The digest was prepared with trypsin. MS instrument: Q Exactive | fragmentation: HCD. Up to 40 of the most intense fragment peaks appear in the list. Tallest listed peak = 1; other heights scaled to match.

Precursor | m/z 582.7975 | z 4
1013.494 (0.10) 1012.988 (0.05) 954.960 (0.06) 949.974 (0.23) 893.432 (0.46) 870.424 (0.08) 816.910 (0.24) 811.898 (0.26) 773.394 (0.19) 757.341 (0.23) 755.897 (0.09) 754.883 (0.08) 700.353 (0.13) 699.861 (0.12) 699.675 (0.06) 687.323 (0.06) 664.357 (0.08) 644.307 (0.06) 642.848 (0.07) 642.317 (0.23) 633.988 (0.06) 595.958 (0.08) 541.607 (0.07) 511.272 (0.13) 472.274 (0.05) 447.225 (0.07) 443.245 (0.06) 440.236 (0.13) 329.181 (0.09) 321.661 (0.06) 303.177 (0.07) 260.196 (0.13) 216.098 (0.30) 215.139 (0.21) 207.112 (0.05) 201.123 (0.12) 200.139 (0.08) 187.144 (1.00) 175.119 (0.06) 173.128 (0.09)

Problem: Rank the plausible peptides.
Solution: TLTNLYNQRPAWLDMAHQR (99%)

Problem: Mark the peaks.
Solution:
| m/z | ion |
|---|---|
| 187.14 | a_2 |
| 893.43 | y_14^2 |
| 216.10 | int TN |
| 811.90 | y_13^2 |
| 949.97 | y_15^2 |
| 642.32 | y_5 |
| 757.34 | y_6 |
| 215.14 | b_2 |
| 511.27 | y_4 |
| 440.24 | y_3 |
| 1013.49 | b_17^2 |
| 329.18 | int LTN |
| 870.42 | y_7 |
| 754.88 | y_12^2 |
| 595.96 | y_14^3 |
| 541.61 | y_13^3 |
| 303.18 | y_2 |
| 175.12 | y_1 |
| 321.66 | y_5^2 |